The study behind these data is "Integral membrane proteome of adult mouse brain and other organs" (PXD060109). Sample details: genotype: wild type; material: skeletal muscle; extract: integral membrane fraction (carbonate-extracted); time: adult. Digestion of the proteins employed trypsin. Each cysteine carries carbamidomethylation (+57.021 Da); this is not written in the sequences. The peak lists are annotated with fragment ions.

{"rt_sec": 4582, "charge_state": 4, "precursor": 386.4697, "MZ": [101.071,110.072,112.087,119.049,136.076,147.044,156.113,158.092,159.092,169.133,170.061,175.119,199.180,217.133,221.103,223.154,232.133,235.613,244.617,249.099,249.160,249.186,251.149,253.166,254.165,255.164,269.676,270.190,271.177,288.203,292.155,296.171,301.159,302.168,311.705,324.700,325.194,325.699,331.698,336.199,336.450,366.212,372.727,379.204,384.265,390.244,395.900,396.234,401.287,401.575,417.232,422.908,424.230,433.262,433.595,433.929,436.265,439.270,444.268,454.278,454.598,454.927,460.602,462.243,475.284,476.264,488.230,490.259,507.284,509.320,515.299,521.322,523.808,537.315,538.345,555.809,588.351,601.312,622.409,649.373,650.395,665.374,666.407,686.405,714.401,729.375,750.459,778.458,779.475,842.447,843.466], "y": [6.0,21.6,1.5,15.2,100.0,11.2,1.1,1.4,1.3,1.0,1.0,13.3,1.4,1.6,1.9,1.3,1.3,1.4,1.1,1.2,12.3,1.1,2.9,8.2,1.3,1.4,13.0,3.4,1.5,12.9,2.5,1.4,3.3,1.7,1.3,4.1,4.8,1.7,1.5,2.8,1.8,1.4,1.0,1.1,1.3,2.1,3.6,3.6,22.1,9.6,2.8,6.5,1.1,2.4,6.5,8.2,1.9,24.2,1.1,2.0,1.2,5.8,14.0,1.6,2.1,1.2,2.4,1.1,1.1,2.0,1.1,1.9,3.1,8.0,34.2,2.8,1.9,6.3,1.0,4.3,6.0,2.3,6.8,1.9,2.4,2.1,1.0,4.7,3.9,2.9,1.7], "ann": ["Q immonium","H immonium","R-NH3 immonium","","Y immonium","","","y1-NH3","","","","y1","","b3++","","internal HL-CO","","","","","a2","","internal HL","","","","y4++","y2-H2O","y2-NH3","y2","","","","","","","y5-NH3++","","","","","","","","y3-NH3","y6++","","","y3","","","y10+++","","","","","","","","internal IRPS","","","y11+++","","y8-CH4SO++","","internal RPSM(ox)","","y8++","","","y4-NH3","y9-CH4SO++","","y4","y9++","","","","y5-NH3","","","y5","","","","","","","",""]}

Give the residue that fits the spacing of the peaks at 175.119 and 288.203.
The gap equals 113.084 and corresponds to leucine or isoleucine (L/I), which has a residue mass of 113.084.

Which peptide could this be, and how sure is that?
YIRPSM(ox)LQHLLR
Assignment confidence: confident, 99%

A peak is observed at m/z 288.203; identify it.
Assignment for m/z 288.203: y2, i.e. the last 2 residues (LR), charge 1+.

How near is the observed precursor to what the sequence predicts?
Theory gives m/z 386.4698; the error is then -0.2 ppm.

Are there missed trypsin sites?
Zero missed sites.

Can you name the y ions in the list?
y1, y2, y3, y4, y5, y6, y8, y9, y10 and y11.